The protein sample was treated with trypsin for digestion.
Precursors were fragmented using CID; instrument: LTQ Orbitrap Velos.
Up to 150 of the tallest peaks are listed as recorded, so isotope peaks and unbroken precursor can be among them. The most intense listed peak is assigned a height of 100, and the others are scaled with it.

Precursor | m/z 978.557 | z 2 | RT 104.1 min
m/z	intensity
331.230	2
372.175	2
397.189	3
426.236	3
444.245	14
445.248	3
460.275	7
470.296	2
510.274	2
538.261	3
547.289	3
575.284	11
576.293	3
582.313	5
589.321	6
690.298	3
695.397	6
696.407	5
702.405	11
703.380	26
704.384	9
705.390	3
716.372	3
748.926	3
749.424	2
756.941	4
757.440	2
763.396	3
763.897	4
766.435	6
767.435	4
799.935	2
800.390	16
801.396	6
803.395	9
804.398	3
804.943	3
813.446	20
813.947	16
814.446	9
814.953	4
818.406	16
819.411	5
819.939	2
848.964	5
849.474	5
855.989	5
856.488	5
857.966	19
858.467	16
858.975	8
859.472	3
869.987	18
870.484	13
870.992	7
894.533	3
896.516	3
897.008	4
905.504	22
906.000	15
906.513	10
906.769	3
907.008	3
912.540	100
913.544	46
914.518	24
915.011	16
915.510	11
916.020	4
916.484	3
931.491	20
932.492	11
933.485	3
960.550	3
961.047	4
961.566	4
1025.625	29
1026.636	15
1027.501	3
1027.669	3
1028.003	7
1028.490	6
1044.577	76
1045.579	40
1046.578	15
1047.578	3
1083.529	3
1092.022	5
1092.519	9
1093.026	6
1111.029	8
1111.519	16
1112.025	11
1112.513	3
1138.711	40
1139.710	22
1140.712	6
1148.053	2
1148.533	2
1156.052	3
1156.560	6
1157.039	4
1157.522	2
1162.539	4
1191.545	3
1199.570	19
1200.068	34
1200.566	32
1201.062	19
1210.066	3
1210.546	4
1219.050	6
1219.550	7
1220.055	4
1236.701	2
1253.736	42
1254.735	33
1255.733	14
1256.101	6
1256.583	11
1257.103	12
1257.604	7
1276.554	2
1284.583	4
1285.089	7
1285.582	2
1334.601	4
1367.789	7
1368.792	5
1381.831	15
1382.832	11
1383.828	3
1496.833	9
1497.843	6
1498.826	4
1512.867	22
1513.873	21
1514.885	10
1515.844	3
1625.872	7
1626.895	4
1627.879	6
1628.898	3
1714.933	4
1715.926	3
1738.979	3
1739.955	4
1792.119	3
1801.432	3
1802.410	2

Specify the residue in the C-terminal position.
Lysine (K)

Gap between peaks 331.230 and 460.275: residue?
They sit 129.045 apart, and that matches glutamine (Q) with deamidation (residue mass 129.043).

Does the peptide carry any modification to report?
Yes, deamidation on N4 and deamidation on Q14.

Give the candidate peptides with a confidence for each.
KISN[Deamidated]MKDLLPILEQ[Deamidated]IAK
Conf.: secure

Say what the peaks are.
* 912.540 = y8
* 1044.577 = b9
* 913.544 = y8 isotope
* 1253.736 = y11
* 1045.579 = b9 isotope
* 1138.711 = y10
* 1254.735 = y11 isotope
* 1025.625 = y9
* 703.380 = b6
* 914.518 = y16++
* 1512.867 = y13
* 1139.710 = y10 isotope
* 905.504 = b16++
* 1513.873 = y13 isotope
* 931.491 = b8
* 813.446 = b14++
* 857.966 = y15++
* 869.987 = b15++
* 818.406 = b7
* 858.467 = y15++ isotope
* 800.390 = b7-H2O
* 813.947 = b14++ isotope
* 906.000 = b16++ isotope
* 1046.578 = b9 2nd isotope
* 1381.831 = y12
* 1026.636 = y9 isotope
* 1255.733 = y11 2nd isotope
* 444.245 = b4
* 870.484 = b15++ isotope
* 1382.832 = y12 isotope
* 702.405 = y6
* 575.284 = b5
* 932.492 = b8 isotope
* 1514.885 = y13 2nd isotope
* 814.446 = b14++ 2nd isotope
* 704.384 = b6 isotope
* 1496.833 = b13
* 858.975 = y15++ 2nd isotope
* 870.992 = b15++ 2nd isotope
* 1367.789 = b12
* 460.275 = y4
* 1625.872 = b14
* 1497.843 = b13 isotope
* 1140.712 = y10 2nd isotope
* 695.397 = int. PILEQ[Deamidated]I
* 801.396 = b7-H2O isotope
* 1627.879 = y14
* 589.321 = y5
* 582.313 = int. PILEQ[Deamidated]
* 1368.792 = b12 isotope
* 848.964 = y15-H2O++
* 819.411 = b7 isotope
* 696.407 = int. PILEQ[Deamidated]I isotope
* 756.941 = y13++
* 1714.933 = y15
* 814.953 = b14++ 3rd isotope
* 1383.828 = y12 2nd isotope
* 576.293 = b5 isotope
* 1738.979 = b15
* 748.926 = b13++
* 859.472 = y15++ 3rd isotope
* 804.943 = b14-NH3++
* 445.248 = b4 isotope
* 894.533 = y8-H2O
* 705.390 = b6 2nd isotope
* 1047.578 = b9 3rd isotope
* 547.289 = a5
* 1715.926 = y15 isotope
* 426.236 = b4-H2O
* 470.296 = int. KDLL
* 757.440 = y13++ isotope
* 1236.701 = b11-H2O
* 372.175 = int. LEQ[Deamidated]
* 331.230 = y3
* 749.424 = b13++ isotope

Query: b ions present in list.
b4, b5, b6, b7, b8, b9, b12, b13, b14, b15 and b16.